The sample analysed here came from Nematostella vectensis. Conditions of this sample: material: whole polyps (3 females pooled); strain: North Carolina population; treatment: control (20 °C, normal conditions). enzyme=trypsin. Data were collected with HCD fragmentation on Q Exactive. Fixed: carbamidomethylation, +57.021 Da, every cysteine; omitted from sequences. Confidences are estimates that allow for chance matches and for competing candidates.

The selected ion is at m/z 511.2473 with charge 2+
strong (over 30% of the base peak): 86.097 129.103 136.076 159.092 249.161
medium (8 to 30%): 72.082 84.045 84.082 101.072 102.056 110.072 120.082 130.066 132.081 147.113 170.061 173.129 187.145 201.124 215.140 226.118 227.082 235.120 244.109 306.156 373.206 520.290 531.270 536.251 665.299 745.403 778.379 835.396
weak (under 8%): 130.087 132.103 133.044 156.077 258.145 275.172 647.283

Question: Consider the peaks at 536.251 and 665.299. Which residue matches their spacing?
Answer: Observed 129.048, residue mass 129.043, matched to glutamate (E).

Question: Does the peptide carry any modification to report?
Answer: Negative.

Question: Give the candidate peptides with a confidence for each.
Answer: WGLETCQK, firm, 99%

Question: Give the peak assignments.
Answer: imm. L/I 86.097; imm. W 159.092; y1-H2O 129.103; y7 835.396; imm. K-NH3 84.082; imm. E-H2O 84.045; y4 536.251; y1 147.113; imm. E 102.056; y5 665.299; y6 778.379; imm. Q 101.072; b2 244.109; y5-H2O 647.283; imm. C(cam) 133.044; y2-NH3 258.145; y1-NH3 130.087; y2 275.172

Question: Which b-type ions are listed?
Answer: b2.